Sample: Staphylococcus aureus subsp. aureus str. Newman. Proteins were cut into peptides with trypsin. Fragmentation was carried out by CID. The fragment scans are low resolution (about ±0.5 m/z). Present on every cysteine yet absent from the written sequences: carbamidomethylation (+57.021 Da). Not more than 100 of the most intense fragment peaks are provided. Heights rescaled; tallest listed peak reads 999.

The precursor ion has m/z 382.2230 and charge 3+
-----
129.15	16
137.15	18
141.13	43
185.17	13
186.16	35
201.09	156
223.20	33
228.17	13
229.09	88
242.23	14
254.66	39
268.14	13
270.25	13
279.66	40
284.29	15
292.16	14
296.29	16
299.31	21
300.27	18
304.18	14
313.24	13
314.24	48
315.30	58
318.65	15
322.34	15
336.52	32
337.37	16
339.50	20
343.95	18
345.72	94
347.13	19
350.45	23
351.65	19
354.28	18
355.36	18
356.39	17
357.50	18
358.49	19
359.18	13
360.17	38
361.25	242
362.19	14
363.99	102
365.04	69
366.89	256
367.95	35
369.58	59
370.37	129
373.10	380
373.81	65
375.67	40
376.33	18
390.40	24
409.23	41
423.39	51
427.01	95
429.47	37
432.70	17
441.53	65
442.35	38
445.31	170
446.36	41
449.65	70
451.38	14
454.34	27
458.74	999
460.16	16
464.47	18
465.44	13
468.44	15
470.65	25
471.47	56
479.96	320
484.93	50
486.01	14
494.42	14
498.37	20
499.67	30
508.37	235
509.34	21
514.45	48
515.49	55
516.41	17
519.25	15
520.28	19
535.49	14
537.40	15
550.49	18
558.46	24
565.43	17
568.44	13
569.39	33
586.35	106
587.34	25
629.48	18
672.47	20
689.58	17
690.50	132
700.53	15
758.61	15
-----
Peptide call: DIATVEQK(+8.01)PK(+8.01)
Assignment confidence: 0.85
PTMs: a heavy SILAC label on K8 and a heavy SILAC label on K10
Matched intensity: 34%
Cleavages seen: 4 of 9
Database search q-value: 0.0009
Protein match: Translation initiation factor IF-3 (infC, A6QHL4)
Neutral mass: 1143.647 Da
Stretches of unproven order: V5-K10
Peaks accounted for:
201.09,a2
229.09,b2
363.99,y6-H2O++
370.37,b7-H2O++ or y3-H2O
373.10,y6++
423.39,y7++
458.74,y8++
515.49,y9++